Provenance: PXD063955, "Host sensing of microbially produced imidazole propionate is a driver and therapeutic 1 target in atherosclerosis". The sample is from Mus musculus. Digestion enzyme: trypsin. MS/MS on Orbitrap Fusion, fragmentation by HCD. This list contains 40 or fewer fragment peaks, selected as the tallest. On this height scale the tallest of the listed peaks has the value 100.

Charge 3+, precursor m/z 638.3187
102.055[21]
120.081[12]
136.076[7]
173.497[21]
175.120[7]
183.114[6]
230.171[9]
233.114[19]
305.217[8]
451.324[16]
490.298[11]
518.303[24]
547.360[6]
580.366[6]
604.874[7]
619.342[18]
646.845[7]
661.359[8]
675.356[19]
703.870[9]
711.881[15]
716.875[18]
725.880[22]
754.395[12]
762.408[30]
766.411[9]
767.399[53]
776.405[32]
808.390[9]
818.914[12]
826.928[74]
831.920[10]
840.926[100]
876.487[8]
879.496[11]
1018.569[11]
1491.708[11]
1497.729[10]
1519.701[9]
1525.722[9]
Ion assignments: 233.114 is y2, 490.298 is b2, 619.342 is b3, 766.411 is b4, 879.496 is b5, 518.303 is b6^2+, 646.845 is b8^2+, 675.356 is b9^2+, 725.880 is b10^2+, 776.405 is b11^2+, 840.926 is b12^2+, 1018.569 is b6-17, 716.875 is b10-18^2+, 767.399 is b11-18^2+, 831.920 is b12-18^2+, 102.055 is E immonium, 120.081 is F immonium, 305.217 is cleaved tag
Sequence: [+304.2071]-GQEFLRPC[+57.0215]GTTEVD (confidence 99%)
PTMs: a TMTpro tag on the N-terminus and carbamidomethylation on C8
Chemical formula: C75[13C]7H130N20[15N]2O28S
Calculated monoisotopic mass: 1911.9321 Da
Error: +1.1 ppm
Protein match: Prolyl 4-hydroxylase subunit alpha-2 (P4ha2, Q60716)
Position in protein: 524-537